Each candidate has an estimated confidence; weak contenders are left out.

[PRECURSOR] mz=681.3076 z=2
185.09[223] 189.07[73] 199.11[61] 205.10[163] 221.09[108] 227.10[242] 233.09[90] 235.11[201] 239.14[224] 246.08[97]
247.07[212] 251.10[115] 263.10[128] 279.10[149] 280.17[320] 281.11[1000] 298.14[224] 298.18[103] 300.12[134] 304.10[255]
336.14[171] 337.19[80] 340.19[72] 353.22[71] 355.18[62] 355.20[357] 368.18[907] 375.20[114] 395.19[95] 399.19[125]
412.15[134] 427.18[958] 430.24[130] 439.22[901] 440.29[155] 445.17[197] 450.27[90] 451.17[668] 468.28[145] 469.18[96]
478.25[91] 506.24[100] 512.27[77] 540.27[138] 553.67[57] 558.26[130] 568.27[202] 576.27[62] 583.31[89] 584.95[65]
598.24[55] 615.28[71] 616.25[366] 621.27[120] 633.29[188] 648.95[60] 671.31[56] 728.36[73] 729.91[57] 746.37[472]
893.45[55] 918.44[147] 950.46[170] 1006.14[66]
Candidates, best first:
* YDPSIGIFGMDF [high]
Modified residues: none
Calculated monoisotopic mass: 1360.6009 Da
Precursor error: -0.2 ppm
Explained intensity: 45%
Backbone bonds with an ion: 7 of 11
Measured neutral mass: 1360.601 Da
Peptide ends: one end was not made by the enzyme
Stretches of unproven order: Y1-D2, P3-I5, D11-F12
Explained peaks:
- a(2), 251.10
- y(2)-18, 263.10
- b(2), 279.10
- internal PSI-18, 280.17
- y(2), 281.11
- internal PSI, 298.18
- internal DPS, 300.12
- internal GMD, 304.10
- internal FGM, 336.14
- internal PSIG, 355.20
- internal GIFG, 375.20
- y(3), 412.15
- b(4)-18, 445.17
- y(4)-18, 451.17
- internal PSIGI, 468.28
- y(4), 469.18
- b(5)-18, 558.26
- b(5), 576.27
- y(5)-18, 598.24
- b(6)-18, 615.28
- y(5), 616.25
- b(6), 633.29
- b(7)-18, 728.36
- b(7), 746.37
- b(8), 893.45
- b(9), 950.46

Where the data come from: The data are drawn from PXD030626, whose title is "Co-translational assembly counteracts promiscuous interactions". Taxonomy: Saccharomyces cerevisiae. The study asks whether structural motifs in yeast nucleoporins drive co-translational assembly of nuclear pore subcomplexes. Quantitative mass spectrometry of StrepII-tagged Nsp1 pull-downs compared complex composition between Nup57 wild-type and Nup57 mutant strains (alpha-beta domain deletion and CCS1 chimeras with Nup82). Conditions of this sample: material: affinity pull-down eluate. Digested with trypsin. Instrument for these spectra: Orbitrap Fusion Lumos. Peaks come from MaxQuant's processed lists, in which most multiply charged fragments are given as 1+.